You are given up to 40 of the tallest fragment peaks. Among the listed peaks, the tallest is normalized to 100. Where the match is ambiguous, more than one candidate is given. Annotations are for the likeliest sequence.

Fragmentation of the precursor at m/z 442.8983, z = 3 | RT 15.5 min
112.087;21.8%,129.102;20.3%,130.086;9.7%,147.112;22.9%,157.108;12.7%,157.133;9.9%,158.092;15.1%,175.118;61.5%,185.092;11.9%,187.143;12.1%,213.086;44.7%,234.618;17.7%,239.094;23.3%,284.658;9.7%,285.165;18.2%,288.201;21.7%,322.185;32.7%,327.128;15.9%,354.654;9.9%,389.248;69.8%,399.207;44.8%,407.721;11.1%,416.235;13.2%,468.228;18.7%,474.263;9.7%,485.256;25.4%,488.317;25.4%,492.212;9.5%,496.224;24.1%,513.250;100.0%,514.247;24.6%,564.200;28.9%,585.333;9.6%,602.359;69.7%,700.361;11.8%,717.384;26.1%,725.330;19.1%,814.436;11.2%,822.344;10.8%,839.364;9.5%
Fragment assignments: 112.087 (Imm-R-NH3), 157.108 (y1-H2O), 158.092 (y1-NH3), 175.118 (y1), 185.092 (int(PD-CO)), 213.086 (int(PD)), 285.165 (b2), 288.201 (y2), 327.128 (int(NPD)), 354.654 (b6-NH3++), 389.248 (y3), 399.207 (b3), 407.721 (y7++), 485.256 (a4), 488.317 (y4), 496.224 (b4-NH3), 513.250 (b4), 585.333 (y5-NH3), 602.359 (y5), 700.361 (y6-NH3), 717.384 (y6), 725.330 (b6), 814.436 (y7), 822.344 (b7-NH3), 839.364 (b7)
Putative peptide: RQNNPDNVTLR
Chance of being right: 99%
Next best: none found
Chemical formula: C53H91N21O19 | Calculated mass: 1325.6800 Da | Explained intensity: 73% | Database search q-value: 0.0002 | Protein: Nucleotidyl transferase AbiEii/AbiGii toxin family protein (NITMOv2_3122, A0A0K2GEZ1) | Taxon: Nitrospira moscoviensis | Neutral mass: 1325.673 Da

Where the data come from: Species sampled: Nitrospira moscoviensis. Experimental condition: run type: fraction series; strain: M-1; genome: NZ_CP011801.1; material: cells; medium: NOB mineral salts medium with nitrite; setting: membrane bioreactor, steady state; extract: soluble protein fraction, high pH reversed-phase fractionated; fraction: high pH fraction 2. Digestion of the proteins employed trypsin. The spectra were recorded on Q Exactive.